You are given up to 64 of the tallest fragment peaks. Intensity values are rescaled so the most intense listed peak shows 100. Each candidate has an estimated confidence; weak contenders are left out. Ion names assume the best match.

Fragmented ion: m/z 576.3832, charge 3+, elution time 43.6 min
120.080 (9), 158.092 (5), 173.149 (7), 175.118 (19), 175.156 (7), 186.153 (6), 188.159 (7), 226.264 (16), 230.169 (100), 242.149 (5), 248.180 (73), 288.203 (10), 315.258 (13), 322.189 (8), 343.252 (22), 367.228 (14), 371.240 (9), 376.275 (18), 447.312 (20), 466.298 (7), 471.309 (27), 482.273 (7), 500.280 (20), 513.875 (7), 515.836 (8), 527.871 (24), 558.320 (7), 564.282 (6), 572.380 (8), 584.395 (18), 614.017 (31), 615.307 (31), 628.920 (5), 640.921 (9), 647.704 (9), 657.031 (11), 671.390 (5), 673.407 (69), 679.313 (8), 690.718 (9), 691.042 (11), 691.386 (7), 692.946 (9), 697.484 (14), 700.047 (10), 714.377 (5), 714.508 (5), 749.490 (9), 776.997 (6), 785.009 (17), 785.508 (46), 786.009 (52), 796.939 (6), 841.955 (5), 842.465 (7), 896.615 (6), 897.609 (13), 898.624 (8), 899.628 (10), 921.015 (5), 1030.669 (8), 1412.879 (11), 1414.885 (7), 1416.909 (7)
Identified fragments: 376.275 [y1 +K[TMT6plex]], 447.312 [y2 +A], 673.407 [y4 +PE], 1030.669 [y5 +K[TMT6plex]], 515.836 [y5++], 572.380 [y6++ +L], 628.920 [y7++ +I], 692.946 [y8++ +Q], 343.252 [b1 +[TMT6plex]-L], 471.309 [b2 +Q], 584.395 [b3 +I], 697.484 [b4 +L], 527.871 [b5++ +K[TMT6plex]], 640.921 [b7++ +PE], 315.258 [a1], 230.169 [whole tag]
Sequences that fit:
  [TMT6plex]-LQILK[TMT6plex]PEAK[TMT6plex] (secure)
Mods: a TMT 6/10/11-plex tag on the N-terminus, a TMT 6/10/11-plex tag on K5 and a TMT 6/10/11-plex tag on K9 | Molecular formula: C72[13C]12H146N15[15N]3O19 | Cleavages seen: 7 of 8 | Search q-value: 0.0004 | Source protein: Dual specificity protein phosphatase 12 (DUSP12, Q9UNI6) | Residues: 145-153 | Species: Homo sapiens | Residues whose order the peaks leave open: P6-E7

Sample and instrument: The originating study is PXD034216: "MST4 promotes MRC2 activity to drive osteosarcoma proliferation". organism=Homo sapiens. Enzyme used for proteolysis: trypsin. Instrument and fragmentation method: Orbitrap Fusion, HCD.